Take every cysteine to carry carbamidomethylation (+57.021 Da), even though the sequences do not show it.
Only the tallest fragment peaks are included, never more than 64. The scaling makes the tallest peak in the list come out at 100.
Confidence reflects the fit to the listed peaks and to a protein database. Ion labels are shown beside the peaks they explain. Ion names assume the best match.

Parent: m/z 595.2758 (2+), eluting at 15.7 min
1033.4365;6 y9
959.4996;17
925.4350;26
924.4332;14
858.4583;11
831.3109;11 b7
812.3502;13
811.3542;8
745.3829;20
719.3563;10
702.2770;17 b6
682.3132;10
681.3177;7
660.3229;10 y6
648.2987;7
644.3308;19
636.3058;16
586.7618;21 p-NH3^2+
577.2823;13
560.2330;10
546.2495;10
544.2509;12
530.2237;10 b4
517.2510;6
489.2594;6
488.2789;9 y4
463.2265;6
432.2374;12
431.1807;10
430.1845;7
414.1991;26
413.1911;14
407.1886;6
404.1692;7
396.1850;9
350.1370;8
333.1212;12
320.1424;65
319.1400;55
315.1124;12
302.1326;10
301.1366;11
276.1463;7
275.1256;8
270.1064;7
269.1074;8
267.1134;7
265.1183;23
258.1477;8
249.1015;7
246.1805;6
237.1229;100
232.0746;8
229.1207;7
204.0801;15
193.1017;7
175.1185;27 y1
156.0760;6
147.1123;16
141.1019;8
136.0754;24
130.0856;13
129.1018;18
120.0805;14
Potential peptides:
  REEDGDELAR, probability 0.90
PTMs: none; Formula: C46H76N16O21; Mass error: -0.0 ppm; Explained intensity: 12%; Bond coverage: 5 of 9; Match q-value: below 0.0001; Protein match: Oxygen-dependent coproporphyrinogen-III oxidase, mitochondrial (Cpox, P36552); Taxon: Mus musculus; Observed mass: 1188.537 Da; Order taken from the database: E2-D4, G5-D6, L8-A9

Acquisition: Material from Mus musculus was analysed. The digest was prepared with trypsin. Fragmentation was carried out by HCD, with Orbitrap Fusion Lumos as the instrument.